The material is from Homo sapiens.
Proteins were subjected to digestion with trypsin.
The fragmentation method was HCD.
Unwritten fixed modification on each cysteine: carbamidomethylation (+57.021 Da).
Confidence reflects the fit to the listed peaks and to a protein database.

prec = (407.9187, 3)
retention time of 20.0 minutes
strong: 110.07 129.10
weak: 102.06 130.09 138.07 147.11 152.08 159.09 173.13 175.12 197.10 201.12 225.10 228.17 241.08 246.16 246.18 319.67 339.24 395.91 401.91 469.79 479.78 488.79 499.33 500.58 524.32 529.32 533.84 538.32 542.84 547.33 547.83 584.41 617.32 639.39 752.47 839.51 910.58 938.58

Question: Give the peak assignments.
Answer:
H immonium	110.07
y1-H2O	129.10
y1	147.11
y1-NH3	130.09
b2	225.10
parent-H2O+++	401.91
y10++	542.84
int. SL-CO	173.13
b9++	488.79
b9-H2O++	479.78
y2	246.18
b10++	538.32
b10-H2O++	529.32
a2	197.10
y9++	499.33
int. SL	201.12
b6++	319.67
y10-H2O++	533.84
y2-H2O	228.17
y5	584.41
int. PLK	339.24

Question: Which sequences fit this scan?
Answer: HSLSGRPLKVK 0.99

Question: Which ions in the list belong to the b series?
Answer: b2, b6, b9 and b10.

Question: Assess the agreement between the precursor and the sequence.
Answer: The calculated value is m/z 407.9191, and the resulting error is -0.9 ppm.